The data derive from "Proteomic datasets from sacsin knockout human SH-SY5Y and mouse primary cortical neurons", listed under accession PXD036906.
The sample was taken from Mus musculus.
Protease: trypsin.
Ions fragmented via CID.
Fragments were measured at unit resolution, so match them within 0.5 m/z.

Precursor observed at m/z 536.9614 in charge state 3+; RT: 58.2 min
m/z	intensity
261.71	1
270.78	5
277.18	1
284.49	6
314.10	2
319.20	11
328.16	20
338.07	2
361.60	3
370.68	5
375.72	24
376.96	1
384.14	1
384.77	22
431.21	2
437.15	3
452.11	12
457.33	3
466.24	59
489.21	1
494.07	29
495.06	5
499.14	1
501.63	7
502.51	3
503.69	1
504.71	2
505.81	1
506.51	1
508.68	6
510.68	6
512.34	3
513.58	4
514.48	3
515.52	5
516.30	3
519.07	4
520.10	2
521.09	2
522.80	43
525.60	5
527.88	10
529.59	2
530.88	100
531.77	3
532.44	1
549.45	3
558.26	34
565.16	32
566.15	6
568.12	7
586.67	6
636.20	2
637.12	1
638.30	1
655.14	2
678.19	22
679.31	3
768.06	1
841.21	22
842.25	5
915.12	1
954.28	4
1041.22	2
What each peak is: y3 437.15 | y4 494.07 | y5 565.16 | y6 678.19 | y7 841.21 | y8 954.28 | y9 2+ 521.09 | b3 568.12 | b3 2+ 284.49 | b4 2+ 328.16 | b5 2+ 384.77 | b6 2+ 466.24 | b7 2+ 522.80 | b8 2+ 558.26 | b9 2+ 586.67 | b10 2+ 636.20 | b4-H2O 2+ 319.20 | b5-H2O 2+ 375.72 | b7-H2O 2+ 513.58 | prec-H2O 3+ 530.88 | y4 iso1 495.06 | y5 iso1 566.15 | y6 iso1 679.31 | y7 iso1 842.25
Potential peptides: {"[+229.1629]-NSHSLYLAGVYR": 0.99}
Chemical formula: C70[13C]4H114N19[15N]O20 | Bonds covered: 8 of 11 | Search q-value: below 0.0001 | From protein: Coatomer subunit gamma-2 (Copg2, Q9QXK3) | Residues: 821-832 | Measured neutral mass: 1607.862 Da